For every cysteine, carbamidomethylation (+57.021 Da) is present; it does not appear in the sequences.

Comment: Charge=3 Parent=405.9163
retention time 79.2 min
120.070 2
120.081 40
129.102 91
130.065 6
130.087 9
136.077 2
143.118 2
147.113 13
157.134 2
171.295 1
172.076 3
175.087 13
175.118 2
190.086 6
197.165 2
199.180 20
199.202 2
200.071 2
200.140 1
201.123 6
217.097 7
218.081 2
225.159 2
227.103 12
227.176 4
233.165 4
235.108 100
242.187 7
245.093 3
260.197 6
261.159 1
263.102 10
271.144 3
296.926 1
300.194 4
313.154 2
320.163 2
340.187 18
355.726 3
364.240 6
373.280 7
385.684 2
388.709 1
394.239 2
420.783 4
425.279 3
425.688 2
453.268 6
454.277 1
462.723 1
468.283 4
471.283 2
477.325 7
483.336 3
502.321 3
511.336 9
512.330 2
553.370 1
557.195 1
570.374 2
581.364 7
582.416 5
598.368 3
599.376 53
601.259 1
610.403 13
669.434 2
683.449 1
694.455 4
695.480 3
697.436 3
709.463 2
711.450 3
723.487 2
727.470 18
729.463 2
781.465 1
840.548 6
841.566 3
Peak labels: 147.11 is y1 +K, 260.20 is y2 +L, 373.28 is y3 +I, 502.32 is y4 +E, 599.38 is y5 +P, 300.19 is y5++, 727.47 is y6 +K, 364.24 is y6++, 840.55 is y7 +L, 420.78 is y7++, 477.33 is y8++ +L, 263.10 is b2 +DF, 129.10 is y1-H2O, 130.09 is y1-NH3, 242.19 is y2-H2O, 581.36 is y5-H2O, 709.46 is y6-H2O, 355.73 is y6-NH3++, 245.09 is b2-H2O, 235.11 is a2, 199.18 is int LL-CO, 227.10 is int PE, 227.18 is int LL, 233.17 is int FL-CO, 261.16 is int FL, 340.19 is int PEI, 453.27 is int PEIL, 468.28 is int LKPE, 120.08 is Imm-F
Sequence: DFLLKPEILK
Chance of being right: 99%
Matched intensity: 76% | Observed mass: 1214.727 Da

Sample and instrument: Peptides were produced with trypsin as the protease. Source instrument: Q Exactive HF.